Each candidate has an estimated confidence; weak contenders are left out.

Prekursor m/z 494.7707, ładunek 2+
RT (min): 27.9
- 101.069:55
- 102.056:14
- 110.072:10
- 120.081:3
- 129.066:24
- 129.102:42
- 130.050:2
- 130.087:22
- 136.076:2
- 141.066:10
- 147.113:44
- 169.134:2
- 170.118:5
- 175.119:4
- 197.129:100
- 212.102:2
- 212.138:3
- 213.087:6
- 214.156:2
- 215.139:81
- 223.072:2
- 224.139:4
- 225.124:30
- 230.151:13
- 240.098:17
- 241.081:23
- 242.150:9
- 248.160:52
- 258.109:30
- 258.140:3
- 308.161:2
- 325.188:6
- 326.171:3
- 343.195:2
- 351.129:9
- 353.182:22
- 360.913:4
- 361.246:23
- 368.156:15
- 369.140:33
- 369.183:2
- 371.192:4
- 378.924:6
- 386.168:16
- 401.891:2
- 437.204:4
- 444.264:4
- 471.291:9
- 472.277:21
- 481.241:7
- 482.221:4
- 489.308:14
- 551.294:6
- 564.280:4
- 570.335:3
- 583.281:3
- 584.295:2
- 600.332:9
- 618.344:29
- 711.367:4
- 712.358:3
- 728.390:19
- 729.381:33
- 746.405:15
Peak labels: 215.139 [a2] | 248.160 [y2] | 147.113 [y1] | 129.102 [y1-H2O] | 729.381 [y6-NH3] | 225.124 [b2-H2O] | 258.109 [internal-QE] | 618.344 [y5] | 361.246 [y3] | 130.087 [y1-NH3] | 353.182 [b3-H2O] | 472.277 [y4-NH3] | 728.390 [y6-H2O] | 240.098 [internal-QE-H2O] | 386.168 [internal-QEQ] | 368.156 [internal-QEQ-H2O] | 746.405 [y6] | 489.308 [y4] | 102.056 [a1] | 230.151 [y2-H2O] | 242.150 [internal-LQ] | 600.332 [y5-H2O] | 471.291 [y4-H2O] | 482.221 [b4-H2O] | 371.192 [b3] | 214.156 [internal-LQ-CO] | 343.195 [a3]
Top candidate: ELQEQLTK
Confidence: 0.99
PTMs: none | Formula: C42H73N11O16 | Calculated mass: 987.5237 Da | Error: +3.2 ppm | Cleavages seen: 6 of 7 | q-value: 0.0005 | Order not shown by the fragments: E1-L2

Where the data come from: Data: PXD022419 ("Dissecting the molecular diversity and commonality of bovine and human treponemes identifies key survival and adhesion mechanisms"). The sample: material: cell pellet. Protein digestion was performed with trypsin. For these measurements the instrument was Q Exactive.